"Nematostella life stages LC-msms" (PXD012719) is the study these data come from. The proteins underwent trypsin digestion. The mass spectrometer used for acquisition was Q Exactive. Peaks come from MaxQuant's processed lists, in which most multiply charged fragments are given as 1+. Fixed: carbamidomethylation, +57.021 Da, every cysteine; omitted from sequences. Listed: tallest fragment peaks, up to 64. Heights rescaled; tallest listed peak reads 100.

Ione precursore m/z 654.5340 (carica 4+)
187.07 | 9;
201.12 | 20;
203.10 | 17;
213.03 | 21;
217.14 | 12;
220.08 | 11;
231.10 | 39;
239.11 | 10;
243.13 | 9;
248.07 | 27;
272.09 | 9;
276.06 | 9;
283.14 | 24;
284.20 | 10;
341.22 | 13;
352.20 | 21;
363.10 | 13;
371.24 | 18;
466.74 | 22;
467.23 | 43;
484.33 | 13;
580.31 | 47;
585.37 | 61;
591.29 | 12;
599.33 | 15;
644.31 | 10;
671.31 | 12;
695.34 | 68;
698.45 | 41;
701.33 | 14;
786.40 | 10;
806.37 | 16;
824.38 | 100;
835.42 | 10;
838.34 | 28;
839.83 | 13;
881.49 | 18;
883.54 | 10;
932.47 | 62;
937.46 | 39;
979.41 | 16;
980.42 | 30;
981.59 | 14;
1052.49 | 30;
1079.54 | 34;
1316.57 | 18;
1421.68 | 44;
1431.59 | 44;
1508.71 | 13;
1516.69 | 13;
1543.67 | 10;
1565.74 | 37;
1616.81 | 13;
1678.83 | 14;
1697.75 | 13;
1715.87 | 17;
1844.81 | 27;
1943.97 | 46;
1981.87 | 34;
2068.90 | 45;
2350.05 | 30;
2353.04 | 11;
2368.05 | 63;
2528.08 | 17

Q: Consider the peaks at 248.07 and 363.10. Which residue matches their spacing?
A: For a gap of 115.03, the match is aspartate (D), with residue mass 115.03.

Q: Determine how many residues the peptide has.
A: A total of 21 residues.

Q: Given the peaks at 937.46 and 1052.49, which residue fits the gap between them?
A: A gap of 115.03 fits aspartate (D), residue mass 115.03.

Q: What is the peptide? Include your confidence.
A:
1) SCDALSHFNKDCQDIEDLYER | 0.99

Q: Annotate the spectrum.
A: [(467.23, "y3"), (580.31, "y4"), (695.34, "y5"), (824.38, "y6"), (937.46, "y7"), (1052.49, "y8"), (1697.75, "y13"), (1844.81, "y14"), (1981.87, "y15"), (2068.90, "y16"), (2368.05, "y19"), (2528.08, "y20"), (248.07, "b2"), (363.10, "b3"), (839.83, "b14^2+"), (806.37, "y6-H2O"), (2350.05, "y19-H2O"), (220.08, "a2")]

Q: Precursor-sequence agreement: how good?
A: Calculation gives m/z 654.5339, hence an error of +0.2 ppm.

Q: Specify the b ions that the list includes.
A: b2, b3 and b14.

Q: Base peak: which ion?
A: Identity of m/z 824.38: y6 - the last 6 residues (EDLYER), charge 1+.

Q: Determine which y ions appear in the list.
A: y3, y4, y5, y6, y7, y8, y13, y14, y15, y16, y19 and y20.